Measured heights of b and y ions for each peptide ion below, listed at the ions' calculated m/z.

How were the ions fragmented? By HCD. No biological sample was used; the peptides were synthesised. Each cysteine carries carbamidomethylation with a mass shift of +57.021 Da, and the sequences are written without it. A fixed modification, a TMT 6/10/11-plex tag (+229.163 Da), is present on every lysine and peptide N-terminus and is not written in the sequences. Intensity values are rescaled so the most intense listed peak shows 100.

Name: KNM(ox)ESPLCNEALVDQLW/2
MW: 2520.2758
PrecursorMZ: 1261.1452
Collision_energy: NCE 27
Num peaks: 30
205.097 3 y1
318.181 5 y2
446.240 2 y3
561.267 3 y4
587.428 5 b1
660.335 3 y5
701.471 3 b2
717.878 1 b8++
773.419 4 y6
774.899 4 b9++
839.421 20 b10++
844.456 3 y7
848.506 1 b3
874.939 37 b11++
931.481 82 b12++
977.549 8 b4
981.015 82 b13++
1038.529 83 b14++
1064.581 15 b5
1087.542 1 y9
1102.558 84 b15++
1159.100 100 b16++
1247.573 1 y10
1274.718 7 b7
1434.749 2 b8
1457.709 3 y12
1544.741 2 y13
1677.834 2 b10
1748.871 2 b11
1861.955 2 b12

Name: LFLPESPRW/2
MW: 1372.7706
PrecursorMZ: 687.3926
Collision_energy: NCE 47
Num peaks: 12
205.097 2 y1
343.254 87 b1
361.198 2 y2
458.251 14 y3
490.323 100 b2
545.283 22 y4
603.407 67 b3
700.460 2 b4
771.378 16 y6
829.502 14 b5
884.462 5 y7
916.534 4 b6

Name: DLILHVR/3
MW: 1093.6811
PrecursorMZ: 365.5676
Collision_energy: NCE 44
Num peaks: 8
175.119 25 y1
206.127 9 y3++
274.187 15 y2
345.197 100 b1
411.246 12 y3
458.281 26 b2
524.330 4 y4
571.365 3 b3

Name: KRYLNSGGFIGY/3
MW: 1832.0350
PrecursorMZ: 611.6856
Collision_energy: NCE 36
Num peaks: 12
182.081 29 y1
239.103 20 y2
372.268 1 b2++
567.363 3 b5++
610.879 2 b6++
639.390 8 b7++
667.901 100 b8++
741.435 70 b9++
797.977 6 b10++
826.488 7 b11++
1334.794 3 b8
1481.863 2 b9

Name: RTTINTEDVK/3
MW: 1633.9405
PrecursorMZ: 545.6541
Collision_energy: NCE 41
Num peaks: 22
193.639 4 b1++
244.163 2 b2++
294.687 10 b3++
351.229 3 b4++
376.276 100 y1
386.271 4 b1
408.250 27 b5++
458.774 7 b6++
467.756 2 y6++
475.344 84 y2
523.296 14 b7++
580.809 68 b8++
588.367 6 b3
590.371 67 y3
630.343 4 b9++
719.414 31 y4
815.494 14 b5
820.461 13 y5
916.541 3 b6
934.504 11 y6
1045.584 3 b7
1160.611 25 b8

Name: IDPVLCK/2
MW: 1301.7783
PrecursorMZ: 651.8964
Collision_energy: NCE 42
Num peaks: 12
343.254 24 b1
376.276 18 y1
458.281 100 b2
536.306 29 y2
555.334 7 b3
649.390 23 y3
654.402 14 b4
748.459 5 y4
767.486 6 b5
845.512 47 y5
927.517 1 b6
960.539 8 y6

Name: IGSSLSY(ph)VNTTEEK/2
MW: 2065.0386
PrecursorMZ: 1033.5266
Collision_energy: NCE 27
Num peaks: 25
343.254 97 b1
376.276 100 y1
400.276 29 b2
487.308 40 b3
505.318 58 y2
574.340 40 b4
634.361 28 y3
646.802 6 y8++
687.424 45 b5
735.409 30 y4
774.456 23 b6
836.456 26 y5
950.499 37 y6
1017.486 27 b7
1049.568 29 y7
1116.554 25 b8
1230.597 14 b9
1292.597 12 y8
1331.645 9 b10
1379.629 27 y9
1492.713 11 y10
1561.735 18 b12
1579.745 11 y11
1690.777 14 b13
1723.799 24 y13

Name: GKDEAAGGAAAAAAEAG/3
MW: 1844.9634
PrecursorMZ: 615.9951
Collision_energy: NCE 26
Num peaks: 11
147.076 7 y2
276.119 5 y3
347.156 4 y4
572.822 2 b8++
608.340 14 b9++
643.859 41 b10++
679.377 84 b11++
714.896 100 b12++
750.415 85 b13++
785.933 38 b14++
850.454 15 b15++

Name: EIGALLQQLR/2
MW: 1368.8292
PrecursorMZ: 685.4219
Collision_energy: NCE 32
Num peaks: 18
175.119 64 y1
288.203 7 y2
359.213 100 b1
416.262 7 y3
472.297 46 b2
529.318 18 b3
544.320 9 y4
600.355 41 b4
657.404 21 y5
713.440 86 b5
770.488 16 y6
826.524 59 b6
841.525 12 y7
898.547 77 y8
954.582 35 b7
1011.631 72 y9
1082.641 24 b8
1195.725 21 b9

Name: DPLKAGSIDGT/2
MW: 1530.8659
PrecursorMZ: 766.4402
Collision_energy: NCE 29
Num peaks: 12
345.197 57 b1
492.318 9 b5++
520.829 7 b6++
555.334 4 b3
564.345 17 b7++
594.345 4 y10++
620.887 13 b8++
678.400 100 b9++
706.911 12 b10++
912.592 1 b4
977.547 2 y8
1187.683 17 y10

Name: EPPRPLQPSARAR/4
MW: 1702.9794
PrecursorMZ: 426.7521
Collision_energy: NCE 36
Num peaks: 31
175.119 32 y1
246.156 9 y2
280.667 2 y5++
329.193 23 y6++
332.530 4 y9+++
355.213 36 b4++
359.213 90 b1
384.563 3 y10+++
393.222 14 y7++
403.740 14 b5++
416.914 6 y11+++
449.265 100 y12+++
449.764 16 y8++
456.266 54 b2
460.282 51 b6++
473.294 3 y4
486.951 7 b11+++
498.291 85 y9++
510.630 3 b12+++
524.311 34 b7++
560.326 6 y5
572.837 2 b8++
576.341 1 y10++
616.353 27 b9++
624.868 8 y11++
651.872 2 b10++
657.379 24 y6
673.394 20 y12++
785.438 5 y7
898.522 1 y8
995.574 2 y9

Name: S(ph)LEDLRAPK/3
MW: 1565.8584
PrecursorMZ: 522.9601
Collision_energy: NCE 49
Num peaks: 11
237.168 18 y2++
350.737 9 y4++
376.276 74 y1
397.169 12 b1
407.279 100 y5++
464.793 5 y6++
473.328 96 y2
529.314 2 y7++
544.366 36 y3
639.295 4 b3
754.322 6 b4